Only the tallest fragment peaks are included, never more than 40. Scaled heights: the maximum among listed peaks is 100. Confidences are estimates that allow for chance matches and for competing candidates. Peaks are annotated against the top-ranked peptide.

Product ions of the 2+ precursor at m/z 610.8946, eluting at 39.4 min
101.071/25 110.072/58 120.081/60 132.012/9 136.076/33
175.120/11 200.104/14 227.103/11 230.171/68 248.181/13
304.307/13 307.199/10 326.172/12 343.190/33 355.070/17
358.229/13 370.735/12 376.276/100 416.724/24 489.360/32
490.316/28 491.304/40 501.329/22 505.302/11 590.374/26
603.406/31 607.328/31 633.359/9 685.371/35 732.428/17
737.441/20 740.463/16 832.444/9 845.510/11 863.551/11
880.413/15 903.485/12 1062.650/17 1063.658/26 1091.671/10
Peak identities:
376.276 y1 +K[+229.1629]
489.360 y2 +I
863.551 y6
358.229 b2 +[+229.1629]-GA
505.302 b3 +F
633.359 b5 +GA
732.428 b6 +V
845.510 b7 +I
120.081 imm F
230.171 whole tag
Leading candidate: [+229.1629]-GAFGAVIK[+229.1629]
Reliability: 99%
Elemental formula: C52[13C]8H99N11[15N]2O13
Theoretical neutral mass: 1219.7694 Da
Error: +4.3 ppm
Share of listed intensity explained: 34%
Protein: eIF-2-alpha kinase GCN2 (Eif2ak4, D4A7V9)
Taxon: Rattus norvegicus
Observed mass: 1219.775 Da

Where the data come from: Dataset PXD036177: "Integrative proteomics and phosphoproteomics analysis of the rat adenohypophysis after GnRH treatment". The sample was taken from Rattus norvegicus. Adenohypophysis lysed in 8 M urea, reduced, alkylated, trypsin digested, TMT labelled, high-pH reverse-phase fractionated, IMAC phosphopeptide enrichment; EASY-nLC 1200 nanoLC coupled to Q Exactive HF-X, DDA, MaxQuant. The sample: material: adenohypophysis; multiplexed conditions: negative control and GnRH (gonadorelin) treated. Proteolysis: trypsin. Fragmentation mode: HCD.